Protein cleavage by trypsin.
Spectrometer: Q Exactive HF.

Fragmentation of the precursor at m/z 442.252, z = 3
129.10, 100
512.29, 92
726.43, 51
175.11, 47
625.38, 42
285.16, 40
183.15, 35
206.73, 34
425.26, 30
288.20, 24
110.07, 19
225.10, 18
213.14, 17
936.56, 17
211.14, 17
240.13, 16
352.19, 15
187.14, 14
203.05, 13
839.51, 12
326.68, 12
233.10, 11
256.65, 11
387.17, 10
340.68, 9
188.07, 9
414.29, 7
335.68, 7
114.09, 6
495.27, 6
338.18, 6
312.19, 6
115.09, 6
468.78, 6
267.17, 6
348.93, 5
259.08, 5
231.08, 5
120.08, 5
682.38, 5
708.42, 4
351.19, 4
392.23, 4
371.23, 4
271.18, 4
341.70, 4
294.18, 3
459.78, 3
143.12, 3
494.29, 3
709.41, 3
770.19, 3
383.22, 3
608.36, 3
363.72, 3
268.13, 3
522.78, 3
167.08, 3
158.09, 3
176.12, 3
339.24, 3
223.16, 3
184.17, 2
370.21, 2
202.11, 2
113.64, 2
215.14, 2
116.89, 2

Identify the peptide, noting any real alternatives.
{"MEKPLTLSHIR": "high"}

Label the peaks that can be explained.
288.20 = y2 | 425.26 = y3 | 213.14 = y3++ | 512.29 = y4 | 256.65 = y4++ | 625.38 = y5 | 726.43 = y6 | 363.72 = y6++ | 839.51 = y7 | 936.56 = y8 | 468.78 = y8++ | 158.09 = y1-NH3 | 271.18 = y2-NH3 | 494.29 = y4-H2O | 495.27 = y4-NH3 | 608.36 = y5-NH3 | 708.42 = y6-H2O | 459.78 = y8-H2O++ | 233.10 = a2 | 183.15 = int(PL-CO) | 187.14 = int(LT-CO) | 211.14 = int(PL) | 215.14 = int(LT) | 225.10 = int(SH) | 294.18 = int(PLT-H2O) | 312.19 = int(PLT) | 338.18 = int(LSH) | 339.24 = int(KPL) | 110.07 = imm(H)